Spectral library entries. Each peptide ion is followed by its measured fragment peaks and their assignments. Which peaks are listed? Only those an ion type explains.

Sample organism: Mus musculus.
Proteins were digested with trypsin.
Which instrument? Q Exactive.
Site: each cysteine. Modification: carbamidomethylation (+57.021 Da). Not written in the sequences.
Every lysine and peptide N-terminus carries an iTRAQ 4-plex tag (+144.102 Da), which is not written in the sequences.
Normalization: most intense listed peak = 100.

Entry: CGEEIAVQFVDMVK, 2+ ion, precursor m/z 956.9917
101.071 11.9 (imm(Q));
120.080 15.6 (imm(F));
133.043 9.7 (imm(C(cam)));
145.108 33.2 (tag ion);
277.143 22.8 (a1);
291.215 78.4 (y1);
299.170 14.0 (internal AVQ);
305.139 26.8 (b1);
390.284 33.5 (y2);
463.210 15.0 (a3);
491.204 47.6 (b3);
521.323 37.0 (y3);
592.250 32.5 (a4);
620.245 100.0 (b4);
636.349 20.9 (y4);
705.331 12.8 (a5);
733.329 38.0 (b5);
804.371 56.2 (b6);
882.487 14.6 (y6);
903.435 23.4 (b7);
1031.496 15.5 (b8)
Match probability: 0.99

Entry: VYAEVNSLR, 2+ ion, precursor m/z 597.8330
136.076 12.9 (imm(Y));
145.108 51.0 (tag ion);
158.092 10.5 (y1-NH3);
175.119 47.5 (y1);
201.123 5.2 (internal SL);
216.182 17.4 (a1);
235.108 4.8 (internal YA);
244.178 23.3 (b1);
271.176 5.2 (y2-NH3);
288.203 7.6 (y2);
364.149 6.7 (internal YAE);
375.235 5.7 (y3);
407.240 7.4 (b2);
463.218 6.9 (internal YAEV);
472.251 6.2 (y4-NH3);
478.279 8.6 (b3);
489.278 6.4 (y4);
588.347 23.6 (y5);
607.321 22.0 (b4);
706.391 7.9 (b5);
717.389 15.7 (y6);
788.426 34.6 (y7);
820.434 5.2 (b6);
933.479 3.8 (y8-H2O);
934.468 6.3 (y8-NH3);
951.489 100.0 (y8)
Match probability: 0.99

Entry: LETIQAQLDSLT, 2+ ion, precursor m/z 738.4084
101.071 17.3 (imm(Q));
145.108 52.0 (tag ion);
215.139 15.7 (y2-H2O);
230.198 12.7 (a1);
258.194 23.5 (b1);
298.139 17.5 (internal LDS-H2O);
316.151 14.4 (internal LDS);
369.224 22.4 (b2-H2O);
387.232 28.2 (b2);
470.273 39.3 (b3-H2O);
488.284 66.4 (b3);
583.358 36.7 (b4-H2O);
601.367 71.8 (b4);
729.428 100.0 (b5);
800.464 52.4 (b6);
928.521 38.4 (b7)
Match probability: 0.99

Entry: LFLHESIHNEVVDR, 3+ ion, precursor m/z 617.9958
102.055 14.3 (imm(E));
110.071 100.0 (imm(H));
120.081 16.2 (imm(F));
145.109 42.0 (tag ion);
158.092 11.0 (y1-NH3);
175.119 93.0 (y1);
244.093 13.4 (internal NE);
251.150 11.5 (internal LH);
252.109 11.4 (internal HN);
258.193 13.5 (b1);
267.109 13.1 (internal HE);
273.119 10.9 (y2-NH3);
328.206 26.9 (b4++);
343.161 11.6 (internal NEV);
392.727 24.4 (b5++);
405.261 25.1 (b2);
427.237 22.5 (b6-H2O++);
434.717 20.5 (y7++);
436.243 27.2 (b6++);
488.283 22.1 (y4);
490.351 14.8 (a3);
518.346 53.6 (b3);
627.410 10.6 (a4);
655.406 13.2 (b4);
714.341 11.5 (y6-NH3);
731.368 68.0 (y6);
784.447 15.7 (b5);
853.469 18.2 (b6-H2O);
868.428 43.6 (y7);
871.483 12.6 (b6);
1068.544 23.1 (y9);
1197.586 15.0 (y10)
Match probability: 0.99

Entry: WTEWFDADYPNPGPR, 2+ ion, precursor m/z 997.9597
120.081 19.3 (imm(F));
136.076 26.4 (imm(Y));
145.108 55.4 (tag ion);
155.081 8.5 (internal PG);
159.091 23.5 (imm(W));
175.119 23.5 (y1);
212.103 11.6 (internal PN);
255.145 16.1 (y2-NH3);
272.172 6.5 (y2);
312.166 7.4 (y3-NH3);
331.188 31.5 (b1);
375.166 6.4 (internal YPN);
409.219 50.6 (y4-NH3);
426.245 25.7 (y4);
432.234 9.0 (b2);
523.264 11.1 (y5-NH3);
533.283 13.1 (a3);
543.269 7.3 (b3-H2O);
561.277 38.8 (b3);
620.314 9.2 (y6-NH3);
637.341 25.8 (y6);
719.362 10.0 (a4);
747.364 6.7 (b4);
783.378 9.2 (y7-NH3);
800.405 100.0 (y7);
915.430 9.4 (y8);
986.466 25.3 (y9);
1101.495 10.3 (y10);
1248.563 8.6 (y11);
1434.646 8.7 (y12)
Match probability: 0.99

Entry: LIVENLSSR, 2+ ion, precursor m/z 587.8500
102.055 4.9 (imm(E));
145.108 51.3 (tag ion);
158.092 9.9 (y1-NH3);
175.119 31.5 (y1);
230.198 20.2 (a1);
244.093 4.9 (internal EN);
245.124 7.3 (y2-NH3);
258.193 49.3 (b1);
262.151 4.7 (y2);
332.157 7.2 (y3-NH3);
343.160 8.5 (internal VEN);
343.282 4.7 (a2);
349.183 7.4 (y3);
371.278 27.3 (b2);
442.350 4.4 (a3);
456.245 6.1 (internal IVEN);
462.267 8.2 (y4);
470.347 14.2 (b3);
559.284 7.1 (y5-NH3);
576.310 36.3 (y5);
579.337 4.3 (precursor-NH3++);
599.389 12.1 (b4);
687.340 5.5 (y6-H2O);
705.353 43.2 (y6);
713.433 15.8 (b5);
786.410 4.3 (y7-H2O);
804.422 84.0 (y7);
899.494 6.0 (y8-H2O);
900.486 4.8 (y8-NH3);
917.506 100.0 (y8)
Match probability: 0.99